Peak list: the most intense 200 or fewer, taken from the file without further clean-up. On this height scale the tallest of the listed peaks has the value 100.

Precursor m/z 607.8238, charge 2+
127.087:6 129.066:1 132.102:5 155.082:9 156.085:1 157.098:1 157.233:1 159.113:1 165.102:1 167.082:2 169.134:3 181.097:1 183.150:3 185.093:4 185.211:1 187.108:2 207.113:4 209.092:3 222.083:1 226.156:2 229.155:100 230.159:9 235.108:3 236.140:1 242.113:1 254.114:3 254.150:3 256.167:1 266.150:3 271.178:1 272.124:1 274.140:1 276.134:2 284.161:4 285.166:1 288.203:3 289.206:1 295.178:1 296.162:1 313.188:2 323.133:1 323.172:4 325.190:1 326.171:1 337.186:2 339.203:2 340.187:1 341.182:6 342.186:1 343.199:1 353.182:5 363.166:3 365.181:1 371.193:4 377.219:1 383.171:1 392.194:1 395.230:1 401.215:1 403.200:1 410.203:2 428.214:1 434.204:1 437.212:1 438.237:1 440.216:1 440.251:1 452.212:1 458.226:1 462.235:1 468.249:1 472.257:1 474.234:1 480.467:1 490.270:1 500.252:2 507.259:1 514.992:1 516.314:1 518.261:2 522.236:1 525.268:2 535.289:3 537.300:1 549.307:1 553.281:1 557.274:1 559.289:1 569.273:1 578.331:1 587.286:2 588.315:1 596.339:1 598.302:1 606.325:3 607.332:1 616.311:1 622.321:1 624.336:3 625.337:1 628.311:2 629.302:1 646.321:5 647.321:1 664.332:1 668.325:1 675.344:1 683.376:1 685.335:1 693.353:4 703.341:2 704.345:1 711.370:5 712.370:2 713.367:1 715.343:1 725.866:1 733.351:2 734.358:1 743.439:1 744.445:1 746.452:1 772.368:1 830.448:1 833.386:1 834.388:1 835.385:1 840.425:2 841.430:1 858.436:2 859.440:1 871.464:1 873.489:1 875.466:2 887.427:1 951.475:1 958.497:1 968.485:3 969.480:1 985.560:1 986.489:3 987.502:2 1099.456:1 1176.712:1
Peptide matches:
1. GPVSPSVSFQPL | 99%
Error: -1.0 ppm
Share of listed intensity explained: 70%
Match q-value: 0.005
Protein: Mitochondrial antiviral-signaling protein (MAVS, Q7Z434)
Taxon: Homo sapiens
Termini: one end was not made by the enzyme
Annotation: 132.102 -> y1+, 229.155 -> y2+, 155.082 -> b2+, 254.150 -> b3+, 341.182 -> b4+, 438.237 -> b5+, 525.268 -> b6+, 624.336 -> b7+, 711.370 -> b8+, 858.436 -> b9+, 986.489 -> b10+, 339.203 -> y3-H2O+, 340.187 -> y3-NH3+, 236.140 -> b3-H2O+, 323.172 -> b4-H2O+, 507.259 -> b6-H2O+, 693.353 -> b8-H2O+, 840.425 -> b9-H2O+, 968.485 -> b10-H2O+, 127.087 -> a2+, 226.156 -> a3+, 313.188 -> a4+, 596.339 -> a7+, 683.376 -> a8+, 958.497 -> a10+, 157.098 -> internal SP-CO, 159.113 -> internal VS-CO, 167.082 -> internal SP-H2O, 185.093 -> internal SP, 187.108 -> internal VS, 207.113 -> internal SF-CO, 235.108 -> internal SF, 254.114 -> internal SPS-H2O, 266.150 -> internal PVS-H2O, 272.124 -> internal SPS, 274.140 -> internal SVS, 276.134 -> internal FQ, 284.161 -> internal PVS, 363.166 -> internal SFQ, 371.193 -> internal VSPS, 462.235 -> internal VSFQ, 468.249 -> internal PVSPS, 518.261 -> internal PSVSF, 646.321 -> internal PSVSFQ, 156.085 -> b2+ isotope, 230.159 -> y2+ isotope, 285.166 -> internal PVS isotope, 342.186 -> b4+ isotope, 625.337 -> b7+ isotope, 647.321 -> internal PSVSFQ isotope, 712.370 -> b8+ isotope, 841.430 -> b9-H2O+ isotope, 859.440 -> b9+ isotope, 969.480 -> b10-H2O+ isotope

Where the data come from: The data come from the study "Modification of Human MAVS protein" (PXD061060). The sample is from Homo sapiens. Conditions of this sample: strain: HEK293; material: immunoprecipitated MAVS protein gel band; genotype: MAVS overexpression (plasmid transfection); time: 24 h after transfection; extract: MAVS immunoprecipitation, in-gel trypsin digest. Digest: trypsin. MS/MS on Orbitrap Exploris 480, fragmentation by HCD.